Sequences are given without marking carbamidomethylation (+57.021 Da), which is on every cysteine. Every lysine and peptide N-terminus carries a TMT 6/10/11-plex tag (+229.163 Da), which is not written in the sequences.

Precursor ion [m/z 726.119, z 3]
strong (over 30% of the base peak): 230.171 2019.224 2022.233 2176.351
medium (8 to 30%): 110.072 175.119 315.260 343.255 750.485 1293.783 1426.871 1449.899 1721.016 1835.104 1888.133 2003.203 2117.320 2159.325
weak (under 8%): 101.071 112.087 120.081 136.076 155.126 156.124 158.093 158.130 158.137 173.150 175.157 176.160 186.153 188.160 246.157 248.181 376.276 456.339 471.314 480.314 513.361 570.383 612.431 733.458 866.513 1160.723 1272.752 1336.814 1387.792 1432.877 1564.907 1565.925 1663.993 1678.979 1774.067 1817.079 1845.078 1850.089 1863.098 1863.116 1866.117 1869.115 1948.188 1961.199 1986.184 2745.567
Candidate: IIGVDINKDKFAR
ID confidence: 99%
Molecular formula: C91[13C]12H173N22[15N]3O25 | Calculated monoisotopic mass: 2175.3348 Da | Matched intensity: 55% | Backbone bonds with an ion: 9 of 12 | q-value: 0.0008 | Protein match: Alcohol dehydrogenase class-3 (ADH5, P11766) | Position in protein: 219-231 | Measured neutral mass: 2175.335 Da | Residues the ladder does not order: N7-D9, K10-F11
Peaks accounted for: 2176.35 p, 230.17 whole tag, 343.26 b1, 750.49 y4, 1449.90 y8, 175.12 y1, 315.26 a1, 1426.87 b9, 1721.02 y11, 456.34 b2, 1432.88 y8-NH3, 513.36 b3, 1817.08 y12-NH3, 120.08 Imm-F, 1663.99 y10, 112.09 Imm-R-NH3, 1336.81 y7, 733.46 y4-NH3, 158.09 y1-NH3, 612.43 b4, 246.16 y2

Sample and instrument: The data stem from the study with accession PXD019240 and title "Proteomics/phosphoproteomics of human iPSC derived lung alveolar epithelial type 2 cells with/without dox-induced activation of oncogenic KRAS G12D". The origin of the sample is Homo sapiens. Recorded for this sample: strain: iPSC line with NKX2-1 GFP and SFTPC tdTomato reporters; material: iPSC-derived alveolar epithelial type 2 cells; genotype: doxycycline-inducible KRAS G12D in AAVS1; extract: whole proteome; tmt mix: doxycycline vs vehicle. Peptides were generated by digestion with trypsin. The measurements were made on Q Exactive HF-X. These are deconvoluted peaks, so an ion of higher charge, the precursor included, can appear at its 1+ m/z.